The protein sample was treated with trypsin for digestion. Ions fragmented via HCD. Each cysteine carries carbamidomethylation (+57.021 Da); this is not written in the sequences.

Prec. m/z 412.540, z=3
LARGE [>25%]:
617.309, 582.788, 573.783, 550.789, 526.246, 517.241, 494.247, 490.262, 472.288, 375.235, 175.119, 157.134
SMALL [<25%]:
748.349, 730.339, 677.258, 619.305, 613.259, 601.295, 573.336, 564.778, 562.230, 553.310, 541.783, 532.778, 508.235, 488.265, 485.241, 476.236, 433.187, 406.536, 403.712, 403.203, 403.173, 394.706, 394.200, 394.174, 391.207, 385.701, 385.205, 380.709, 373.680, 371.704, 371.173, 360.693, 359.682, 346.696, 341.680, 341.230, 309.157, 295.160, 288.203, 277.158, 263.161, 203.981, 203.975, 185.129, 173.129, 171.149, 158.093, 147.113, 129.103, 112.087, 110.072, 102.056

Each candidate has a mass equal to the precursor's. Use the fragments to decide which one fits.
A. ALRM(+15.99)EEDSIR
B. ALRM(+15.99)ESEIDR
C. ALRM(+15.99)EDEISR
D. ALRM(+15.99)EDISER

Choice A (ALRM(+15.99)EEDSIR). The number of matched b and y ions is 14 for A, 10 for B, 11 for C and 10 for D.

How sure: 0.99
Marked peaks: {"y1": 175.119, "y2": 288.203, "y3": 375.235, "y4": 490.262, "y5": 619.305, "y6": 748.349, "y8^2+": 526.246, "y9^2+": 582.788, "b2": 185.129, "b3": 341.230, "b4": 488.265, "b5": 617.309, "b5^2+": 309.157, "b6^2+": 373.680, "y1-17": 158.093, "y5-18": 601.295, "y6-18": 730.339, "y8-64^2+": 494.247, "y8-18^2+": 517.241, "y9-64^2+": 550.789, "y9-18^2+": 573.783, "b5-64": 553.310, "a2": 157.134, "precursor-64^3+": 391.207, "precursor-18^3+": 406.536, "internal-RM(+15.99)E": 433.187, "internal-RM(+15.99)EE": 562.230, "Imm-E": 102.056, "Imm-R-17": 112.087}